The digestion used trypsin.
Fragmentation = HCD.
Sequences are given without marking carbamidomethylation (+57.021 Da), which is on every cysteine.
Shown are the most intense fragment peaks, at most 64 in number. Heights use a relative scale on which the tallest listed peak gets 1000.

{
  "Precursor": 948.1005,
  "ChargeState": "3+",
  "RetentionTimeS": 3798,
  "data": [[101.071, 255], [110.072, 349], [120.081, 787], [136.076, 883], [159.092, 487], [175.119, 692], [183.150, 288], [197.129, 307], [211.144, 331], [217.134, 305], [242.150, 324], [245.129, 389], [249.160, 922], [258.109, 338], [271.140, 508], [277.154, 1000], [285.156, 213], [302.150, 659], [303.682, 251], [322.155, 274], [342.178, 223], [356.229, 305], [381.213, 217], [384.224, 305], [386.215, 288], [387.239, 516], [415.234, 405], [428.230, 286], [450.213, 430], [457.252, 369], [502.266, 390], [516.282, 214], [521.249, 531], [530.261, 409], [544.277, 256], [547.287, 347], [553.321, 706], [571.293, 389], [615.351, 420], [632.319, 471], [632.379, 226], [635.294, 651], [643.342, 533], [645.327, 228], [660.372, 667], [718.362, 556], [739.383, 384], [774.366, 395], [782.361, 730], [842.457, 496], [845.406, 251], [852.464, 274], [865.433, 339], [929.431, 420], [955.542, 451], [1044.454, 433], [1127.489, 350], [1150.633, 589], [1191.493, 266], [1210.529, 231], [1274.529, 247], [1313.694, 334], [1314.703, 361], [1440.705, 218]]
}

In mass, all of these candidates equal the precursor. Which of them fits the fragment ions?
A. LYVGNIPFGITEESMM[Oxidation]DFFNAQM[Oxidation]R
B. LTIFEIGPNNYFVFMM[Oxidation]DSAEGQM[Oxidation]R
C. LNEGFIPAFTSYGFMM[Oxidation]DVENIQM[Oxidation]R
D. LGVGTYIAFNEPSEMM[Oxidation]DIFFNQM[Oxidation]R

A fits best. Compare the matched b and y ions: 12 for A, 3 for B, 4 for C and 3 for D.

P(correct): 0.95
Fragment assignments:
- 101.071: imm(Q)
- 120.081: imm(F)
- 136.076: imm(Y)
- 175.119: y1
- 249.160: a2
- 271.140: int VGN
- 277.154: b2
- 285.156: int GNI
- 302.150: int PFG
- 322.155: y2
- 384.224: int VGNI
- 386.215: y3-CH4SO
- 415.234: b4-H2O
- 450.213: y3
- 457.252: y4-CH4SO
- 516.282: int PFGIT
- 521.249: y4
- 530.261: b5-NH3
- 547.287: b5
- 571.293: y5-CH4SO
- 632.379: a6
- 635.294: y5
- 643.342: b6-NH3
- 645.327: int PFGITE
- 660.372: b6
- 718.362: y6-CH4SO
- 782.361: y6
- 865.433: y7-CH4SO
- 929.431: y7
- 1044.454: y8
- 1127.489: y9-CH4SO
- 1191.493: y9